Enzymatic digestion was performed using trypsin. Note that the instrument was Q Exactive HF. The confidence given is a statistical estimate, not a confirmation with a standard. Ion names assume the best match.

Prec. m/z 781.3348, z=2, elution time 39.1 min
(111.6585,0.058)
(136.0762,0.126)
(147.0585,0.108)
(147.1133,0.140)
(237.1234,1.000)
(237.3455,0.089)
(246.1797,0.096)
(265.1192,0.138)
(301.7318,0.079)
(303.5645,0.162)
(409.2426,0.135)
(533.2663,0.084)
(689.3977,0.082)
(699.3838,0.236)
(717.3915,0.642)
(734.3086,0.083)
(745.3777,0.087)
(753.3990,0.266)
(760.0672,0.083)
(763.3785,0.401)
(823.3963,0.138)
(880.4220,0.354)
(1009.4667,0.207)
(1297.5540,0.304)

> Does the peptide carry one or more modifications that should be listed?
Yes, it is modified: propionamide on C5.

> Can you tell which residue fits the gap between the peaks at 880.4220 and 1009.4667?
gap=129.0447; residue=glutamate (E); residue mass=129.0426

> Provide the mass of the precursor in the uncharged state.
1560.655 Da, where the mass equals 2 times (m/z − 1.00728).

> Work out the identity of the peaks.
147.1133 (y1+ +K); 246.1797 (y2+ +V); 409.2426 (y3+ +Y); 823.3963 (y7+); 880.4220 (y8+ +G); 1009.4667 (y9+ +E); 1297.5540 (y12+ +GGC[Propionamide]); 265.1192 (b2+ +TY); 237.1234 (a2+); 136.0762 (immonium Y)

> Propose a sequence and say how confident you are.
TYGGC[Propionamide]EGPDAMYVK, 99%

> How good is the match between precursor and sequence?
We calculate m/z 781.3367, so the error is -2.4 ppm.